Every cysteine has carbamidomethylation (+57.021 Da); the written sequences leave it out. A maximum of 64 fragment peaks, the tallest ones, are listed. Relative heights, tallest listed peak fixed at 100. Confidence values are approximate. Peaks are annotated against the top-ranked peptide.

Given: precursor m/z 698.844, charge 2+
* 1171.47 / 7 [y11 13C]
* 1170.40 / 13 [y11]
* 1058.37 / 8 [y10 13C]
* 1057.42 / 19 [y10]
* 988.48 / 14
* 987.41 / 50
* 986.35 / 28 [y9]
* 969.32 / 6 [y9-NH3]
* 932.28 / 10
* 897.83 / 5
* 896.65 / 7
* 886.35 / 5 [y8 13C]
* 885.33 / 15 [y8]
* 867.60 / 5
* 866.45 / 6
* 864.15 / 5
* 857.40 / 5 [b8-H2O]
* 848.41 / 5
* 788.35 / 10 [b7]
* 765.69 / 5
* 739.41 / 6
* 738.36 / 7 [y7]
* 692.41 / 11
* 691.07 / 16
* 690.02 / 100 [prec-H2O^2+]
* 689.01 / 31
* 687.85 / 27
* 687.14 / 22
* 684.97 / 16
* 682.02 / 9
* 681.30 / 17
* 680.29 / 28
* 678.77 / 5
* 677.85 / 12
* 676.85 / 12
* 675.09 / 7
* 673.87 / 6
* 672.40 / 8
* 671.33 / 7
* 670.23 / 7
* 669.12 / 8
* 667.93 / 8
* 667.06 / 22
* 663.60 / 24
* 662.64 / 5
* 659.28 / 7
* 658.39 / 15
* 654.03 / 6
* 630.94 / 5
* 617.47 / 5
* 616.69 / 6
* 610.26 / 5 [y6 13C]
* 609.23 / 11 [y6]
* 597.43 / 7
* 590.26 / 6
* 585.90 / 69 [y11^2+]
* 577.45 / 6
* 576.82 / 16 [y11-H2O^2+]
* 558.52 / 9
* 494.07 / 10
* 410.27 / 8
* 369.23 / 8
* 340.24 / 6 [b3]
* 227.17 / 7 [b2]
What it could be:
- LILATM[Oxidation]ESM[Oxidation]NGGK | confident, 99%
PTMs: oxidation on M6 and oxidation on M9 | Intensity explained: 39% | Bond coverage: 6 of 12 | Source protein: Aldehyde dehydrogenase 1A1 (ALDH1A1, P15437) | Species: Equus caballus | Measured neutral mass: 1395.673 Da

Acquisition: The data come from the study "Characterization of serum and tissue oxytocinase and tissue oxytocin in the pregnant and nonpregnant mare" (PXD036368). In terms of species, the sample is from Equus caballus. Tissue homogenized in RIPA buffer, SDS-PAGE, gel bands excised, in-gel trypsin digestion; nanoLC on PepMap C18 with a 60 min gradient, Orbitrap Fusion positive mode, DDA with CID ion-trap MS/MS. Proteolytic enzyme: trypsin. For these measurements the instrument was Orbitrap Fusion. Fragments were measured at unit resolution, so match them within 0.5 m/z.